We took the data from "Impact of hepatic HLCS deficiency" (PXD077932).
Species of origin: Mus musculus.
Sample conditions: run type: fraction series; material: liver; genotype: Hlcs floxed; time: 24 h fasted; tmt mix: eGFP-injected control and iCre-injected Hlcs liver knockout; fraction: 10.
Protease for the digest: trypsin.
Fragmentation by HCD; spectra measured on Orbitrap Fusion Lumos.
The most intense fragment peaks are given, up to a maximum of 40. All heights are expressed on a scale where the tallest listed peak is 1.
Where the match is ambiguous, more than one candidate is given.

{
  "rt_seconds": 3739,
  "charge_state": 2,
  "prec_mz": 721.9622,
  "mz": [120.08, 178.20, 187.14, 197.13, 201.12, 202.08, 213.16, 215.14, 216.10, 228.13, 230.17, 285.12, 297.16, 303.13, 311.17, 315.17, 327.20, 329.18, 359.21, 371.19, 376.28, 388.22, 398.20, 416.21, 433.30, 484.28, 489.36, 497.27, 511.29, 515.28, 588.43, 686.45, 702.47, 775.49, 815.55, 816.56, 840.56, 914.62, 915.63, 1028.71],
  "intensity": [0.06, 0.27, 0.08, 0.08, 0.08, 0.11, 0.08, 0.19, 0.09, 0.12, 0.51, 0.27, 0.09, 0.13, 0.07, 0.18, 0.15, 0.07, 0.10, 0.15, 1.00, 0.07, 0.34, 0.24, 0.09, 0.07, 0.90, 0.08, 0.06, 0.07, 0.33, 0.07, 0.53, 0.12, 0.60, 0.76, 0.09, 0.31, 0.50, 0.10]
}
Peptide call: ITNSLVLNVIK(tmt) [0.99]
Modifications: a TMT 6/10/11-plex tag on K11
Elemental formula: C63[13C]4H120N15[15N]O18
Calculated mass: 1441.9071 Da
Explained intensity: 73%
Protein: O-phosphoseryl-tRNA(Sec) selenium transferase (Sepsecs, Q6P6M7)
Protein's organism: Mus musculus
Neutral mass: 1441.910 Da
Matched peaks:
376.28 → y1
489.36 → y2
588.43 → y3
702.47 → y4
815.55 → y5
914.62 → y6
215.14 → b2
329.18 → b3
416.21 → b4
197.13 → b2-H2O
311.17 → b3-H2O
398.20 → b4-H2O
511.29 → b5-H2O
187.14 → a2
388.22 → a4
201.12 → internal-SL
202.08 → internal-NS
213.16 → internal-LV
216.10 → internal-TN
228.13 → internal-LN
285.12 → internal-TNS-H2O
297.16 → internal-NSL-H2O
303.13 → internal-TNS
315.17 → internal-NSL
327.20 → internal-VLN
230.17 → intact tag